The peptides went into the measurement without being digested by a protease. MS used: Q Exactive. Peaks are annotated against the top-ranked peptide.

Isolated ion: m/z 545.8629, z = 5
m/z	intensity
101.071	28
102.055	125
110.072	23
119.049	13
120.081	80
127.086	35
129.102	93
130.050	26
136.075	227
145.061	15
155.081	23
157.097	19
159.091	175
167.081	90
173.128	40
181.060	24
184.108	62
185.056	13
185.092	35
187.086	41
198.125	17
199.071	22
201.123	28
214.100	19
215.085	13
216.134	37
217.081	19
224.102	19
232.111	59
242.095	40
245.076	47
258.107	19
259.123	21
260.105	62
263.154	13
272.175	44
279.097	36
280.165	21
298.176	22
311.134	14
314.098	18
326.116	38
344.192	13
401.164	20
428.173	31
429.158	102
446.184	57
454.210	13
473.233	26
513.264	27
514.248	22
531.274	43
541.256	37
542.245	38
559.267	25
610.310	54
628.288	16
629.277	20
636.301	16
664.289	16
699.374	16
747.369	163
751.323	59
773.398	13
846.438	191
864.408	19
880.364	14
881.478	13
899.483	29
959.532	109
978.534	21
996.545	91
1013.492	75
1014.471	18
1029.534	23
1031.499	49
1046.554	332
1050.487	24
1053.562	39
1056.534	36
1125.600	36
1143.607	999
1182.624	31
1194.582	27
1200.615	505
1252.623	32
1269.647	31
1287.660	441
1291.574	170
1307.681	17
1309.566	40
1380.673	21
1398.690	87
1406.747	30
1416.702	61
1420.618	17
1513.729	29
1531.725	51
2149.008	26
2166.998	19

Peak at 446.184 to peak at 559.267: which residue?
For a gap of 113.083, the match is leucine or isoleucine (L/I), with residue mass 113.084.

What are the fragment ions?
ion	m/z
y9	1143.607
y10	1200.615
y11	1287.660
y8	1046.554
Y immonium	136.075
y6	846.438
W immonium	159.091
b10-H2O	1291.574
y5	747.369
E immonium	102.055
b3-NH3	429.158
PS-H2O internal	167.081
y12-H2O	1398.690
F immonium	120.081
b8-H2O	1013.492
b2	260.105
y12	1416.702
a2	232.111
b3	446.184
y4	610.310
y13	1531.725
b8	1031.499
DE internal	245.076
a4	531.274
IS-CO internal	173.128
b2-H2O	242.095
b4-NH3	542.245
y2	326.116
b4-H2O	541.256
SK internal	216.134
YD internal	279.097
y9-H2O	1125.600
PS internal	185.092
GP-CO internal	127.086
b3-H2O	428.173
y11-H2O	1269.647
y10-H2O	1182.624
y13-H2O	1513.729
a1	101.071
IS internal	201.123
y18-H2O	2149.008
SKQE internal	473.233
b4	559.267
GP internal	155.081
H immonium	110.072
y8-NH3	1029.534
PSI internal	298.176
ES-H2O internal	199.071
PSI-H2O internal	280.165
b5-NH3	629.277
ES internal	217.081
QE internal	258.107
y18	2166.998
PS-CO internal	157.097
b8-NH3	1014.471
b11-H2O	1420.618
b5-H2O	628.288
SG internal	145.061
y3	454.210
SKQ internal	344.192

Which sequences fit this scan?
QMWISKQEYDESGPSIVHRKC[Carbamidomethyl]F
Confidence: near certain

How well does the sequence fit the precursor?
The theoretical m/z is 545.8630, which gives an error of -0.3 ppm.